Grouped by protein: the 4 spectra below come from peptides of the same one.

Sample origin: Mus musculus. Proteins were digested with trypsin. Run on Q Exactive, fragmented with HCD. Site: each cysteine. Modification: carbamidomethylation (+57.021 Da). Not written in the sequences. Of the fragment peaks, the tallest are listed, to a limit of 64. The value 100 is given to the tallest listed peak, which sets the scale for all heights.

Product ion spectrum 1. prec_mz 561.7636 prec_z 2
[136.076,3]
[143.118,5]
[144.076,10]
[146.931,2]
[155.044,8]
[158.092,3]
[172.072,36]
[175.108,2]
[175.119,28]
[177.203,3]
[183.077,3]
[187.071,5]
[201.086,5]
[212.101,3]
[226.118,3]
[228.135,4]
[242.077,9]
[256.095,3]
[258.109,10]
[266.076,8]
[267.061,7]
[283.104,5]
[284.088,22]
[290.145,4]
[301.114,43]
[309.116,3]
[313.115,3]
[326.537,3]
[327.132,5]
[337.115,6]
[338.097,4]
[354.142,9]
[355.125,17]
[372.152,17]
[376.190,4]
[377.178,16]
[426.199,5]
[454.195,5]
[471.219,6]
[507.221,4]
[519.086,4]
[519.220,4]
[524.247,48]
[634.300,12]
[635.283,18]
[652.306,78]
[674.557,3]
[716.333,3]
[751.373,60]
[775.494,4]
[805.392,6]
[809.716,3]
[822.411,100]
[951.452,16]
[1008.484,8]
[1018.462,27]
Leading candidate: NGEAVQFSDR, very strong
Annotation: 822.411 y7, 652.306 y5, 751.373 y6, 524.247 y4, 301.114 b3, 172.072 b2, 175.119 y1, 284.088 b3-17, 635.283 y5-17, 372.152 b4, 355.125 b4-17, 951.452 y8, 377.178 y3, 634.300 y5-18, 144.076 a2, 258.109 GEA internal, 354.142 b4-18, 1008.484 y9, 155.044 b2-17, 805.392 y7-17, 471.219 b5, 454.195 b5-17, 283.104 b3-18, 201.086 EA internal, 187.071 GE internal, 290.145 y2, 507.221 y4-17, 228.135 VQ internal, 376.190 y6^2+, 183.077 EA-18 internal, 158.092 y1-17

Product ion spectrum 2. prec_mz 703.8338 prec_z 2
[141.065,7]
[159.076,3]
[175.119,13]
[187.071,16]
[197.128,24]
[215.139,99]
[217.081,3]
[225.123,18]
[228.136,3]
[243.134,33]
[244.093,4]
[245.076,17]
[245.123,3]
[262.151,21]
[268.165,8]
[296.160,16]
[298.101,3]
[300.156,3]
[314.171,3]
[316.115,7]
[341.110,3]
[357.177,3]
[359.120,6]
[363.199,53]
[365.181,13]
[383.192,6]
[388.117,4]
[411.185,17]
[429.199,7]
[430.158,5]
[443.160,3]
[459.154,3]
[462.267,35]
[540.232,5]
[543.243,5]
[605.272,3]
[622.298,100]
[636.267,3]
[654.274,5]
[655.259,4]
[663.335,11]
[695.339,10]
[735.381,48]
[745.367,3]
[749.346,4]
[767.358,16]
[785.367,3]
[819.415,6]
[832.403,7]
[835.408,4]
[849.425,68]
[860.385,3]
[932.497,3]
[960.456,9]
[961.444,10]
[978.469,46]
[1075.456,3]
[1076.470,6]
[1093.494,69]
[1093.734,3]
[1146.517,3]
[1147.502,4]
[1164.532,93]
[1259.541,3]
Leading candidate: ELADENLCVTSR, very strong
Annotation: 622.298 y5, 215.139 a2, 1164.532 y10, 1093.494 y9, 849.425 y7, 363.199 y3, 735.381 y6, 978.469 y8, 462.267 y4, 243.134 b2, 262.151 y2, 225.123 b2-18, 245.076 DE internal, 411.185 b4-18, 296.160 b3-18, 767.358 b7-18, 187.071 AD internal, 175.119 y1, 961.444 y8-17, 960.456 y8-18, 316.115 ADE internal, 832.403 y7-17, 429.199 b4, 359.120 DEN internal, 1076.470 y9-17, 430.158 ADEN internal, 540.232 b5-18, 654.274 b6-18, 655.259 b6-17, 1147.502 y10-17, 244.093 EN internal, 314.171 b3, 785.367 b7, 605.272 y5-17, 341.110 DEN-18 internal, 245.123 y2-17, 357.177 ENL internal, 298.101 ADE-18 internal, 159.076 AD-28 internal, 217.081 DE-28 internal, 1146.517 y10-18, 300.156 LAD internal, 228.136 NL internal

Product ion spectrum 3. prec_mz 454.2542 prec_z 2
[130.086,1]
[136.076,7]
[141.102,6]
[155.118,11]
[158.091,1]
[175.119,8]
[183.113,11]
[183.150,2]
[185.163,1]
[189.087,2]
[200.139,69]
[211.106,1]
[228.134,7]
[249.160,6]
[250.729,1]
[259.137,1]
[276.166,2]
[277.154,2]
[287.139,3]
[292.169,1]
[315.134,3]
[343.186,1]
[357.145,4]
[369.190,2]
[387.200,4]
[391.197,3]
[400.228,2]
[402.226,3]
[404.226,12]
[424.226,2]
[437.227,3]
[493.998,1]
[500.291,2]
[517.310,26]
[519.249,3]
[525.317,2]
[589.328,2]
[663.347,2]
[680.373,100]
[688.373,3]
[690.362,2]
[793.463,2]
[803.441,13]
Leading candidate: NIYIQTR, very strong
Annotation: 680.373 y5, 200.139 a2, 517.310 y4, 404.226 y3, 175.119 y1, 136.076 Y immonium, 228.134 b2, 249.160 IY-28 internal, 387.200 y3-17, 391.197 b3, 663.347 y5-17, 276.166 y2, 277.154 IY internal, 793.463 y6, 211.106 b2-17, 259.137 y2-17, 158.091 y1-17

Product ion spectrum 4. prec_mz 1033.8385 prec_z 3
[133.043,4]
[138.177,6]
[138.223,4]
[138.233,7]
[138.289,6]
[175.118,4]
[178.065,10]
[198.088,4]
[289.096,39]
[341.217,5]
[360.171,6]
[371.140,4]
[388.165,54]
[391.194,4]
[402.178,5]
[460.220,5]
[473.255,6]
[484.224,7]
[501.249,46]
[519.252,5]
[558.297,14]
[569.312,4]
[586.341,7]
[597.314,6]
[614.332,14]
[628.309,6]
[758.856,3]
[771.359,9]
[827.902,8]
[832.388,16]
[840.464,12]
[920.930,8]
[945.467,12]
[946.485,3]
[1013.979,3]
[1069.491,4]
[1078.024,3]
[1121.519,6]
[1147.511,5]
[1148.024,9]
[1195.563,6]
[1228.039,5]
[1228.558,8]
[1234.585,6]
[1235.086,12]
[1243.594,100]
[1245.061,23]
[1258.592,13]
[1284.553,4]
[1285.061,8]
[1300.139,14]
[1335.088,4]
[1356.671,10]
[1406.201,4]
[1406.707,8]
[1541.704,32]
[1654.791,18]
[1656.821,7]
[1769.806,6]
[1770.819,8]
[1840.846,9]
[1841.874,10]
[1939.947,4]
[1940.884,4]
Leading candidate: CQVLLPFSQSVADLPADECEGPKPASQR, very strong
Annotation: 1243.594 y23^2+, 388.165 b3, 501.249 b4, 289.096 b2, 1541.704 y14, 1654.791 y15, 558.297 y5, 1300.139 y24^2+, 614.332 b5, 1258.592 y11, 1235.086 y23-17^2+, 840.464 y8, 1841.874 b17, 1356.671 y25^2+, 1840.846 y17, 771.359 y14^2+, 920.930 y17^2+, 827.902 y15^2+, 1406.707 y26^2+ 13C, 1770.819 y16 13C, 586.341 a5, 484.224 b4-17, 1234.585 y23-18^2+, 473.255 a4, 1769.806 y16, 360.171 a3, 1121.519 y21^2+, 597.314 b5-17, 341.217 QVL internal, 460.220 PFSQ internal, 371.140 b3-17, 1939.947 y18, 133.043 a1, 1406.201 y26^2+, 1069.491 y20-17^2+, 175.118 y1, 1013.979 y19^2+, 1078.024 y20^2+

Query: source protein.
ADAMTS-like protein 1 (Adamtsl1, Q8BLI0).